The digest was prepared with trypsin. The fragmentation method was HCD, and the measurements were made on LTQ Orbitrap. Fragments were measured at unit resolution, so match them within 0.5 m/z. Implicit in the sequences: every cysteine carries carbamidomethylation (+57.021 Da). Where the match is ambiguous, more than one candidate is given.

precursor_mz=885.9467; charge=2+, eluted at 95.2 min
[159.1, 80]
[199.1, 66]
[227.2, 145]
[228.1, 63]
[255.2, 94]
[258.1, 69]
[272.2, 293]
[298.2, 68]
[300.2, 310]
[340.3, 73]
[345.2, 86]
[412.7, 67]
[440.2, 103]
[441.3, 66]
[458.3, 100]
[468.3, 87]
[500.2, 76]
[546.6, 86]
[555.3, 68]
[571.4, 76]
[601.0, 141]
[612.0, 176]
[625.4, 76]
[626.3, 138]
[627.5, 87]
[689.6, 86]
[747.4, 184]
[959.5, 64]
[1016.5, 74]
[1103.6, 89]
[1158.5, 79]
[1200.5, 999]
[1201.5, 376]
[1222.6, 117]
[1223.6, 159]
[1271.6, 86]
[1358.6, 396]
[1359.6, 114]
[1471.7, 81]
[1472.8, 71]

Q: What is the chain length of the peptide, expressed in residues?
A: 17 residues in total.

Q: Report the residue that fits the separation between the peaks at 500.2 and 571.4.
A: The gap is 71.2, which matches alanine (A), residue mass 71.0.

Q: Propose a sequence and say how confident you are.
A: WLISAPSGPDGVTSPMR
ID confidence: 95%

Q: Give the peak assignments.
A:
* 1200.5 = y12
* 1358.6 = y14
* 1201.5 = y12 isotope
* 300.2 = b2
* 272.2 = a2
* 747.4 = y7
* 601.0 = y12++
* 1359.6 = y14 isotope
* 1103.6 = y11
* 1271.6 = y13
* 1471.7 = y15
* 571.4 = b5
* 500.2 = b4
* 1016.5 = y10
* 1472.8 = y15 isotope
* 959.5 = y9

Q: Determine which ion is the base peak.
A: The peak at m/z 1200.5 is y12: the last 12 residues (PSGPDGVTSPMR), charge 1+.